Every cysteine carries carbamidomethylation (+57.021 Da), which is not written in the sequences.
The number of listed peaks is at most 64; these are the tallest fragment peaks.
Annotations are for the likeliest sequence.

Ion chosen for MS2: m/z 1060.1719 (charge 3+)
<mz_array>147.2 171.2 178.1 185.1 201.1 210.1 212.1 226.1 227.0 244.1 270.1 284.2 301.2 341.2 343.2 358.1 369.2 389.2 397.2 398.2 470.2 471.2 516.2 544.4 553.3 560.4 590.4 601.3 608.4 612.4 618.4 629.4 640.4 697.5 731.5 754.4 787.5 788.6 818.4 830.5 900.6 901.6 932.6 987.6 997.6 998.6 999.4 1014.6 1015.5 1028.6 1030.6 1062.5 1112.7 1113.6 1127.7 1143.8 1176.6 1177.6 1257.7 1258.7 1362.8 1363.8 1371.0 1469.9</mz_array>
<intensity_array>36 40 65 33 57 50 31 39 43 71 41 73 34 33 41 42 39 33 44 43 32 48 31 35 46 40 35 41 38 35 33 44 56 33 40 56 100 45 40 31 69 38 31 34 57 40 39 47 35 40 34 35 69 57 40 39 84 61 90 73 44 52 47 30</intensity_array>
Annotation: 147.2: y1 +K; 818.4: y8; 932.6: y9 +N; 1176.6: y11 +DE; 1362.8: y13 +SV; 244.1: b2 +KD; 341.2: b3 +P; 171.2: b3²⁺; 470.2: b4 +E; 640.4: b6 +GL; 787.5: b7 +F; 900.6: b8 +L; 1028.6: b9 +Q; 1143.8: b10 +D; 1257.7: b11 +N; 629.4: b11²⁺; 1371.0: b12 +I; 1469.9: b13 +V; 788.6: b7 M+1; 901.6: b8 M+1; 1177.6: y11 M+1; 1258.7: b11 M+1
First choice: KDPEGLFLQDNIVAEFSVDENGHM(ox)SATAK
Confidence: 90%
Next best: KDPEGLFLQDNIVAEFSVDENGH(ox)MSATAK (5%)
Molecular formula: C137H212N36O49S
Monoisotopic mass: 3177.4925 Da
Bond coverage: 16 of 28
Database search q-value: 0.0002
Measured neutral mass: 3177.494 Da
Residues whose order the peaks leave open: K1-D2, G5-L6, A14-F16, S17-V18, D19-E20, G22-A28

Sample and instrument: Proteins were digested with trypsin. Method used for fragmentation: HCD. Fragment m/z values are accurate only to about 0.5.